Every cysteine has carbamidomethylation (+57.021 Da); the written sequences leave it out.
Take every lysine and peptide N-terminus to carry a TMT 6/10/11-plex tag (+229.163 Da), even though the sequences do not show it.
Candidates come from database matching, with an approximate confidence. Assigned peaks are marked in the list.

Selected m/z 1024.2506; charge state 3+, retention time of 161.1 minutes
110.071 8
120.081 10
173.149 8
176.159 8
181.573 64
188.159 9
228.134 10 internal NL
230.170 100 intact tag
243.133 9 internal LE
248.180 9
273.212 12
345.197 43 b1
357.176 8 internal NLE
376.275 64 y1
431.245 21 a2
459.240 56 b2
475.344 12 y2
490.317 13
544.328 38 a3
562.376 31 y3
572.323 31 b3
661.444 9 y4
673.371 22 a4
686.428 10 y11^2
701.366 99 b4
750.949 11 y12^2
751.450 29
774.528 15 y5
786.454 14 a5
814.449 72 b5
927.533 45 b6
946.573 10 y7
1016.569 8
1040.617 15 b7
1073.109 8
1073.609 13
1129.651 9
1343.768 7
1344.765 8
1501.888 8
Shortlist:
#1 DNLELILTQSVDEIGVRGDLVSVK: secure
Modified residues: only the fixed ones
Monoisotopic mass: 3069.7327 Da
Precursor error: -0.9 ppm
Intensity explained: 76%
Bond coverage: 15 of 23
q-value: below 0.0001
Protein match: Large ribosomal subunit protein bL9m (Mrpl9, Q99N94)
Species: Mus musculus
Measured neutral mass: 3069.730 Da

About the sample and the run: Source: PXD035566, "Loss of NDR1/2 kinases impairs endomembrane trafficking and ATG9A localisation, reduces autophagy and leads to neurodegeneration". Organism: Mus musculus. Sample conditions: strain: C57BL/6J background; material: hippocampus; time: postnatal day 20; extract: total proteome (phospho-enrichment flow-through), high-pH reversed-phase fraction; tmt mix: 5 control and 5 Ndr1/2 double knockout hippocampi; fraction: high-pH fraction 4. Proteins were proteolysed with trypsin. MS/MS on Orbitrap Eclipse, fragmentation by HCD.